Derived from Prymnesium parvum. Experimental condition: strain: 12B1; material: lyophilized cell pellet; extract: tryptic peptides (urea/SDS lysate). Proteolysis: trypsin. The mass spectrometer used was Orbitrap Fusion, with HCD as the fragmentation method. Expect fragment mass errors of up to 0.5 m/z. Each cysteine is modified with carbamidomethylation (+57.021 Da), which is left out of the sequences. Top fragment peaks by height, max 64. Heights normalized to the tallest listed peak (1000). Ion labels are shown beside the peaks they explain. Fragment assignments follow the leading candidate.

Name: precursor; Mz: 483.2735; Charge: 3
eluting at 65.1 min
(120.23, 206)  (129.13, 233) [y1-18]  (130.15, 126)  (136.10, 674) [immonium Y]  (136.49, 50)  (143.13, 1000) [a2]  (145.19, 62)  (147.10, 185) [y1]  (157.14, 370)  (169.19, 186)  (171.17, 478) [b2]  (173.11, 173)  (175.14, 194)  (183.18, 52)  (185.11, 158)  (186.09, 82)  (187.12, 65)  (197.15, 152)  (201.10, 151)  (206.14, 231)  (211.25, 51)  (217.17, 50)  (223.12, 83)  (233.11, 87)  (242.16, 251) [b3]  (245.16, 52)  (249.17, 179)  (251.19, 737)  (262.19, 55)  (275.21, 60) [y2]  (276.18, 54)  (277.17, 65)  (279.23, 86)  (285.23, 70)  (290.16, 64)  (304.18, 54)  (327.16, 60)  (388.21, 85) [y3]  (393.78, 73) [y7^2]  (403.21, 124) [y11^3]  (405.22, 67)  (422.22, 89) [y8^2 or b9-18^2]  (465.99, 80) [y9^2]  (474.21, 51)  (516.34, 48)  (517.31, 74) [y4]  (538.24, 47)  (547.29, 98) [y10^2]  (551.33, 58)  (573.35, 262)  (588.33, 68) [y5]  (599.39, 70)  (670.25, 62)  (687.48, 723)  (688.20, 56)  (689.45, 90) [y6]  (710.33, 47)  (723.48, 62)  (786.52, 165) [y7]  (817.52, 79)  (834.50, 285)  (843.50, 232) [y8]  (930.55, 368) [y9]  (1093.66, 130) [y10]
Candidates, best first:
1. GLALYSGPTAELKK (99%)
Elemental formula: C66H110N16O20
Precursor error: -6.6 ppm
Cleavages seen: 12 of 13
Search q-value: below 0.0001
Protein: Rab GDP dissociation inhibitor (AB1Y20_003888, A0AB34J913)
Residues: 234-247
Residues whose order the peaks leave open: G1-L2